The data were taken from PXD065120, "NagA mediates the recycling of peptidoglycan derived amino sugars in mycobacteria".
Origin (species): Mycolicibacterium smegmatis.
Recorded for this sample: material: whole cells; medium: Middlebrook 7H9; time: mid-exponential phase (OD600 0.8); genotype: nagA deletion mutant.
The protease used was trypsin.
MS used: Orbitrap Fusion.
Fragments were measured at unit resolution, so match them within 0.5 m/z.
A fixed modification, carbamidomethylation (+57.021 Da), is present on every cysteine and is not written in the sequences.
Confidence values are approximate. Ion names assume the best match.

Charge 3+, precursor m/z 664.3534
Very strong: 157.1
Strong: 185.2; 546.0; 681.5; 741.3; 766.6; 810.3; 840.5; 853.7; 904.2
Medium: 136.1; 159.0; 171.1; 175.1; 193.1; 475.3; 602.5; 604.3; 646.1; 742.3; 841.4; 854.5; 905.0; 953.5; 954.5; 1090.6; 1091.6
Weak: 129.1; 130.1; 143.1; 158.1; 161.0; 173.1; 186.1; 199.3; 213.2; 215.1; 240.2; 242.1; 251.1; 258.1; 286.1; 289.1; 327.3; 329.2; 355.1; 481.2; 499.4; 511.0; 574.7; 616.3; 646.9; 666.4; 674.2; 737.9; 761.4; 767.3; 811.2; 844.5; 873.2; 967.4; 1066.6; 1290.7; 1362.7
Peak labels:
- y1 +R, 175.1
- y2 +N, 289.1
- y3 +W, 475.3
- y4 +E, 604.3
- y5 +H, 741.3
- y6 +V, 840.5
- y7 +L, 953.5
- y8 +H, 1090.6
- y8(2+), 546.0
- y9(2+) +L, 602.5
- y10 +S, 1290.7
- y10(2+), 646.1
- y11(2+) +A, 681.5
- y12(2+) +L, 737.9
- y13(2+) +G, 766.6
- y14(2+) +S, 810.3
- y15(2+) +S, 853.7
- y16(2+) +T, 904.2
- b2 +AL, 185.2
- b3 +T, 286.1
- y15-H2O(2+), 844.5
- b4-H2O, 355.1
- b6-H2O, 499.4
- b11-H2O(2+), 511.0
- a2 or y1-H2O, 157.1
- imm(W), 159.0
- y5 isotope, 742.3
- y6 isotope, 841.4
- y8 isotope, 1091.6
Peptide call: ALTSSGLASLHLVHEWNR (confident, 99%)
Mods: none; Molecular formula: C88H139N27O26; Calculated monoisotopic mass: 1990.0385 Da; Mass error: -0.0 ppm; Matched intensity: 68%; Cleavages seen: 16 of 17; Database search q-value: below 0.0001; Protein match: Phospho-2-dehydro-3-deoxyheptonate aldolase AroG (aroG, A0R033); Organism: Mycolicibacterium smegmatis; Order not fixed by the main ion series: A1-L2